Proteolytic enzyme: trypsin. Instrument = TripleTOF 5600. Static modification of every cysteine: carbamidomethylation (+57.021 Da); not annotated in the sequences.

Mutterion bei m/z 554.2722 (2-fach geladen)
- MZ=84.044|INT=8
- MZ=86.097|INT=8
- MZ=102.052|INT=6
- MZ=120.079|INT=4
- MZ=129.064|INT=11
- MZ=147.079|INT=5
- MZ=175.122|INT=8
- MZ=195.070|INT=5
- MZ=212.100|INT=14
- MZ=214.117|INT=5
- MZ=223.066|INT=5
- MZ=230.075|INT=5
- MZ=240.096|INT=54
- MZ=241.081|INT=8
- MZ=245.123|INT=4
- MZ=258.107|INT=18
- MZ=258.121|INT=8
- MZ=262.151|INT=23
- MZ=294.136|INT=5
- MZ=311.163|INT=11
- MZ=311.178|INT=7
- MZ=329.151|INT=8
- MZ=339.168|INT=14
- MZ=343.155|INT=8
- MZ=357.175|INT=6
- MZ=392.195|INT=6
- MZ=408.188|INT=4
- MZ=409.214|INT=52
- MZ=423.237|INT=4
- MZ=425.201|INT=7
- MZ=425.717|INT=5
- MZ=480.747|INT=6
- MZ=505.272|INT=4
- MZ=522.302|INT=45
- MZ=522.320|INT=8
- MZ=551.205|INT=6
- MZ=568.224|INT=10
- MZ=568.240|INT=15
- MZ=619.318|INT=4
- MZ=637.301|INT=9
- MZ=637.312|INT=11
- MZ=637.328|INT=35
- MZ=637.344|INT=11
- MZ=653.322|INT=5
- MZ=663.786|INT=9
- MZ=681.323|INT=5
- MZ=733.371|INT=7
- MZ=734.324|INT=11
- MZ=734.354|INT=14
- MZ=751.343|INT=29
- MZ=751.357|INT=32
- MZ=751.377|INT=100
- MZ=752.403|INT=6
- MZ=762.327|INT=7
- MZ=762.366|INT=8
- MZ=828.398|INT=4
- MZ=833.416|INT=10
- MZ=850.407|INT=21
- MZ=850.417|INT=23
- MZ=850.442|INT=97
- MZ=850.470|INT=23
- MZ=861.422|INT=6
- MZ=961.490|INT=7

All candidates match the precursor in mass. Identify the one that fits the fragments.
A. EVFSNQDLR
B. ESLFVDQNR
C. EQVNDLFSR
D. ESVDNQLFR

C (EQVNDLFSR). Totals of matched b and y ions: 1 for A, 1 for B, 10 for C and 1 for D.

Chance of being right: 99%
Marked peaks: 175.122 -> y1 | 262.151 -> y2 | 409.214 -> y3 | 522.302 -> y4 | 637.328 -> y5 | 751.377 -> y6 | 850.442 -> y7 | 425.717 -> y7^2 | 258.107 -> b2 | 357.175 -> b3 | 245.123 -> y2-NH3 | 392.195 -> y3-NH3 | 505.272 -> y4-NH3 | 619.318 -> y5-H2O | 733.371 -> y6-H2O | 734.354 -> y6-NH3 | 833.416 -> y7-NH3 | 961.490 -> y8-NH3 | 480.747 -> y8-H2O^2 | 240.096 -> b2-H2O | 241.081 -> b2-NH3 | 339.168 -> b3-H2O | 568.240 -> b5-H2O | 681.323 -> b6-H2O | 828.398 -> b7-H2O | 214.117 -> int VN | 230.075 -> int ND | 84.044 -> imm. E-H2O | 86.097 -> imm. L/I | 120.079 -> imm. F